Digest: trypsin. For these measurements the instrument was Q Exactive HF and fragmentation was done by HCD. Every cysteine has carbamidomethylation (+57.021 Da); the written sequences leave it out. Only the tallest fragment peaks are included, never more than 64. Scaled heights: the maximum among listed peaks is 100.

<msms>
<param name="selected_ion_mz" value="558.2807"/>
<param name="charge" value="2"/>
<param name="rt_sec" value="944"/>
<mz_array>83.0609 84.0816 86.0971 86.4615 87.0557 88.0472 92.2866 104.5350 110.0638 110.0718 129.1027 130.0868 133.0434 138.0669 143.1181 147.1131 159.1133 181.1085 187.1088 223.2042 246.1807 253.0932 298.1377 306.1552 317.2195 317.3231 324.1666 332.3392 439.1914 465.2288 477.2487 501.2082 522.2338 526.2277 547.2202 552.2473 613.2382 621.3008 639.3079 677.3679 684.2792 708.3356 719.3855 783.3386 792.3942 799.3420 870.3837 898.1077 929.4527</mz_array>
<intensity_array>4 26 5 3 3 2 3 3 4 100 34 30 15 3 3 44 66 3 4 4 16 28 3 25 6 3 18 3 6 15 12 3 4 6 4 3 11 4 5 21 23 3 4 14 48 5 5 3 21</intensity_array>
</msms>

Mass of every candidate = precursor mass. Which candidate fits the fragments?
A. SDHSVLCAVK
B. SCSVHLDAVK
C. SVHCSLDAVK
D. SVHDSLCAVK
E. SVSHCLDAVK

Candidate D, SVHDSLCAVK.

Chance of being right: 99%
Labelled peaks:
110.0718  H immonium
159.1133  a2
792.3942  y7
147.1131  y1
129.1027  y1-H2O
130.0868  y1-NH3
253.0932  internal-HD
84.0816  K-NH3 immonium
306.1552  b3-H2O
677.3679  y6
929.4527  y8
324.1666  b3
246.1807  y2
465.2288  y8^2
133.0434  C(cam) immonium
477.2487  y4
526.2277  b5
317.2195  y3
439.1914  b4
86.0971  L/I immonium
870.3837  b8
799.3420  b7
639.3079  b6
621.3008  b6-H2O
187.1088  b2